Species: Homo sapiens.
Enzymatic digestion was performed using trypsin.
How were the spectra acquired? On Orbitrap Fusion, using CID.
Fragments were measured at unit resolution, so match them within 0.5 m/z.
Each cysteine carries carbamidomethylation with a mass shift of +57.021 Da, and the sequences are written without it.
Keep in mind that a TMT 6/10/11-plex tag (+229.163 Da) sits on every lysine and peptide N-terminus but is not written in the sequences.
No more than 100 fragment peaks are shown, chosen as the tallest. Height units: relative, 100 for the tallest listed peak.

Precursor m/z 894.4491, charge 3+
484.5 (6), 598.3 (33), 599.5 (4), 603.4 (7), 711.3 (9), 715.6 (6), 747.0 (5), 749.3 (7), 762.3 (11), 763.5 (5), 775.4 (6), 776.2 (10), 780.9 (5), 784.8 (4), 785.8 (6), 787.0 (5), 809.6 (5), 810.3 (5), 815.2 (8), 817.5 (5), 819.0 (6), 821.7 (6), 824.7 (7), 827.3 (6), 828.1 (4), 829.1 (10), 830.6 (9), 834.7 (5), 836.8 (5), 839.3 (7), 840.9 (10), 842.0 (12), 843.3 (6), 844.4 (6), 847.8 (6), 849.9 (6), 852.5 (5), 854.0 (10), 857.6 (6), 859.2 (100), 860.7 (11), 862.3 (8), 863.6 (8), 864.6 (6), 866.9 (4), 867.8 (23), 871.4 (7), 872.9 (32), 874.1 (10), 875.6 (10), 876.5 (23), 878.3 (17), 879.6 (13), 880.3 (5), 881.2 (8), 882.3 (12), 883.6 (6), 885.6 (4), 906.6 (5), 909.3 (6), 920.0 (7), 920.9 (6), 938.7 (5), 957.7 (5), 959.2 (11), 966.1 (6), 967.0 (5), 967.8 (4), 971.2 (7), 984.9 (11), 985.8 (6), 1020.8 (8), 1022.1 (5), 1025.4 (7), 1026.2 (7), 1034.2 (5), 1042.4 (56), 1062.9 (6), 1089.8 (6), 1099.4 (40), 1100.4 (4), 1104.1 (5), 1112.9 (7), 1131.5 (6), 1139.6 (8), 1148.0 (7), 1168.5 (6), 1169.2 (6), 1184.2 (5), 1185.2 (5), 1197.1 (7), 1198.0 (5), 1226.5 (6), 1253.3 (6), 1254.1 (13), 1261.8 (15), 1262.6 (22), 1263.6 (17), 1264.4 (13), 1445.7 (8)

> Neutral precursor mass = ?
2680.325 Da, from (m/z − 1.00728) × 3.

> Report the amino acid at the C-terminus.
R, that is, arginine.

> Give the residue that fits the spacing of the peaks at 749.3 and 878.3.
A difference of 129.0 is observed; it matches glutamate (E), residue mass 129.0.

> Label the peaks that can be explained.
598.3: y5
842.0: y7 +ED
971.2: y8 +E
1131.5: y9 +C
749.3: b4
878.3: b5 +E
711.3: b7^2 +WK
776.2: b8^2 +E
984.9: b11^2 +CEE
1042.4: b12^2 +D
1099.4: b13^2 +N
1254.1: b16^2 +PVI
599.5: y5 isotope

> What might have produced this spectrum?
DLYQEWKECEEDNPVIR (very strong, 99%)

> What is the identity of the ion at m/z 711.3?
The peak at m/z 711.3 is the ion b7^2, which here means the first 7 residues (DLYQEWK), charge 2+.

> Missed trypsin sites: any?
1 left uncut: after K7.

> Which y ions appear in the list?
y5, y7, y8 and y9.

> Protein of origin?
Kinesin-like protein KIF13B (KIF13B, Q9NQT8), residues 765 to 781.